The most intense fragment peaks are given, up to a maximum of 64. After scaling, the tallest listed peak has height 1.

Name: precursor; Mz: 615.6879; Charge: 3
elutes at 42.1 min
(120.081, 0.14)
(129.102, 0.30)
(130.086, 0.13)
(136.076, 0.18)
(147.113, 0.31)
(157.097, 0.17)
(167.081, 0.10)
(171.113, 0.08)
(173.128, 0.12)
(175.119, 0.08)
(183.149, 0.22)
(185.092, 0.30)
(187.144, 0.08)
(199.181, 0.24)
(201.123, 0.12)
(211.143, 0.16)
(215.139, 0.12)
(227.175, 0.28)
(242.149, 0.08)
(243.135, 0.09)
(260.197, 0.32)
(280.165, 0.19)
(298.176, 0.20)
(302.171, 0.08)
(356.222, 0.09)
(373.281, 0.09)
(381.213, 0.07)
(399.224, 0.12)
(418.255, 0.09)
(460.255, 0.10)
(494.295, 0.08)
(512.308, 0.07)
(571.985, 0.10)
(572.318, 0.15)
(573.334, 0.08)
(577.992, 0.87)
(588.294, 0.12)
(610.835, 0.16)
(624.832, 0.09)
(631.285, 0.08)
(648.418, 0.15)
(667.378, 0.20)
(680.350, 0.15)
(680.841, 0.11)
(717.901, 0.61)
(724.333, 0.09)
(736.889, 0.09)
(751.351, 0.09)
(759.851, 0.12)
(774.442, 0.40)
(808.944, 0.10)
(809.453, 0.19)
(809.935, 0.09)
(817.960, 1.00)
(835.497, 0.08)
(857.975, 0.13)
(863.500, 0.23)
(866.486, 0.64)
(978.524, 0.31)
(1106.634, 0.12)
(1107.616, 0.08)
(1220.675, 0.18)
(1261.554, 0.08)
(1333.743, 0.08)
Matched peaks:
y1 +K: 147.113
y2 +I: 260.197
y3 +I: 373.281
y3++: 187.144
y7: 863.500
y8 +D: 978.524
y10 +NK: 1220.675
y10++: 610.835
y11 +L: 1333.743
y11++: 667.378
y12++ +T: 717.901
y13++ +I: 774.442
y14++ +S: 817.960
y15++ +P: 866.486
y15+++: 577.992
b2 +IP: 211.143
b3 +S: 298.176
b5 +IT: 512.308
b13++: 736.889
y1-H2O: 129.102
y1-NH3: 130.086
y14-NH3++: 809.453
y15-NH3++: 857.975
b3-H2O: 280.165
b5-H2O: 494.295
a2: 183.149
internal PS-CO: 157.097
internal PS-H2O: 167.081
internal SI-CO: 173.128
internal PS: 185.092
internal II-CO: 199.181
internal SI: 201.123
internal IT: 215.139
internal II: 227.175
internal QI: 242.149
internal SIT: 302.171
internal PSIT: 399.224
Imm-F: 120.081
Assignment: IPSITLNKDSQFQIIK
Reliability: very strong
Alternative assignments: n/a
Modifications: none
Elemental formula: C84H141N21O25
Monoisotopic mass: 1844.0407 Da
Mass error: +0.6 ppm
Neutral mass: 1844.042 Da
Order not fixed by the main ion series: N7-K8, S10-Q13

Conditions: Tandem mass spectra were obtained by HCD. Source: synthetic peptides.